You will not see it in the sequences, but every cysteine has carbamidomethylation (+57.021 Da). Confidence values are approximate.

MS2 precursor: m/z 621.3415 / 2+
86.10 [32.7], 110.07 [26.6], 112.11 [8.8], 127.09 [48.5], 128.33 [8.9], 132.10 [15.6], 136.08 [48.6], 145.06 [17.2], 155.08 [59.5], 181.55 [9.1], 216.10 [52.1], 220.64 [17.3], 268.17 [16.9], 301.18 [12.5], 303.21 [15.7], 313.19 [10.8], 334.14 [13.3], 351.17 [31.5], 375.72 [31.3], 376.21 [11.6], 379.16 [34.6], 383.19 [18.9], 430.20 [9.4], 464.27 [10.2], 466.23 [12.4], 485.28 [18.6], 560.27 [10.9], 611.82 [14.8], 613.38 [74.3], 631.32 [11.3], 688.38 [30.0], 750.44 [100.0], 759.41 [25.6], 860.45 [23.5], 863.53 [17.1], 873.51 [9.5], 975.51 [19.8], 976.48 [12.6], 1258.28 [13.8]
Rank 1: SGAYIHGVRPGK
Confidence: 0.99
PTMs: none | Theoretical neutral mass: 1240.6677 Da | Explained intensity: 56% | Protein match: Protein translocase subunit SecY (secY, A0A0H2UNE3) | Measured neutral mass: 1240.668 Da
Marked peaks: 86.10 imm. L/I, 110.07 imm. H, 136.08 imm. Y, 145.06 b2, 155.08 int. PG, 216.10 b3, 301.18 y3, 351.17 a4, 375.72 y7++, 379.16 b4, 613.38 y6, 750.44 y7, 863.53 y8

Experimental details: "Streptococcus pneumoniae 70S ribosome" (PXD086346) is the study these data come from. Sample species: Streptococcus pneumoniae TIGR4. Sample conditions: strain: TIGR4; material: purified 70S ribosome; genotype: wild type; extract: in-gel trypsin digest, three gel slices. Digestion was done with trypsin. What were the spectra measured on? Q Exactive HF.